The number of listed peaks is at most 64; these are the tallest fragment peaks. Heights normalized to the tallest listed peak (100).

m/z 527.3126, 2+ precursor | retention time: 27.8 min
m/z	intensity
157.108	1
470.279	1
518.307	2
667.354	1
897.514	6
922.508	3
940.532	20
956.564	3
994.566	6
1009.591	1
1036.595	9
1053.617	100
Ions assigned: 897.514 -> y8, 667.354 -> b6, 922.508 -> b8 +VR, 518.307 -> precursor-H2O^2, 1053.617 -> precursor
Call: RPIEGNVRL, highly likely, 90%
Modifications: none; Monoisotopic mass: 1052.6091 Da; Explained intensity: 73%; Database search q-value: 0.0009; From protein: Rho GTPase-activating protein 35 (ARHGAP35, Q9NRY4); Order not fixed by the main ion series: P2-N6, V7-R8

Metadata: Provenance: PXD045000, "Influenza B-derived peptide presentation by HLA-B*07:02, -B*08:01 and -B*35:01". Organism of origin: Homo sapiens. Sample conditions: strain: C1R.B*07:02; material: B-lymphoblastoid cells; genotype: transfected with HLA-B*07:02; treatment: uninfected; extract: HLA class I peptides immunopurified with W6/32 antibody; fraction: pool 4. Proteolytic digestion was not part of the sample preparation. Acquired on Q Exactive.